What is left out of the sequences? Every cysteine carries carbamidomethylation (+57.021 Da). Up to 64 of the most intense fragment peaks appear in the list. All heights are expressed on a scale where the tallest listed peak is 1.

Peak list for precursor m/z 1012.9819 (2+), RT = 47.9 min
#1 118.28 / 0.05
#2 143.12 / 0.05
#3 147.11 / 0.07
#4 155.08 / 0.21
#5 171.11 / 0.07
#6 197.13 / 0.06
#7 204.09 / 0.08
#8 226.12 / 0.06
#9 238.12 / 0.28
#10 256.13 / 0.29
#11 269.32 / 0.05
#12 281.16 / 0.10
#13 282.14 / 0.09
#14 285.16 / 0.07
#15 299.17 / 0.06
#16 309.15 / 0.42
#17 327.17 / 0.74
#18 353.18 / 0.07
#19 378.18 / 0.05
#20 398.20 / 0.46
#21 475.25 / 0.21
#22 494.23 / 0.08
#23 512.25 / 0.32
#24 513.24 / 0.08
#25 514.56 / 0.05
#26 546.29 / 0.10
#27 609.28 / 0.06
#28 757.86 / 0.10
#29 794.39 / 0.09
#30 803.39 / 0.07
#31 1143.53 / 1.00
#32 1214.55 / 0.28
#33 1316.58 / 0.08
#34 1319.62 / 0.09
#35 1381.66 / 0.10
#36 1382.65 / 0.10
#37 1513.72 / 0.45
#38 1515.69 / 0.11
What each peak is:
ion	m/z
y1	147.11
b2	155.08
internal PQ	226.12
b3-H2O	238.12
b3	256.13
internal AAAA	285.16
a4	299.17
b4-H2O	309.15
b4	327.17
b5	398.20
y5	475.25
b6-H2O	494.23
b6	512.25
y6	546.29
y9	803.39
y12	1143.53
y13	1214.55
y16	1513.72
Proposed sequence: [Delta:H(2)C(2)]-AGTAANPTTAPQDDAAAAGAEK (prob. 90%)
Calculated mass: 2023.9447 Da
Share of listed intensity explained: 77%
Backbone bonds with an ion: 11 of 21
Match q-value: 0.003
Observed mass: 2023.949 Da

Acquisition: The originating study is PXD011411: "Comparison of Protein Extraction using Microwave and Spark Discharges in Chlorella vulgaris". The sample was taken from Chlorella vulgaris. Conditions of this sample: material: whole cells; treatment: spark discharge; extract: pellet; time: directly processed. Cleaved with trypsin. Precursors were fragmented using HCD; instrument: Q Exactive.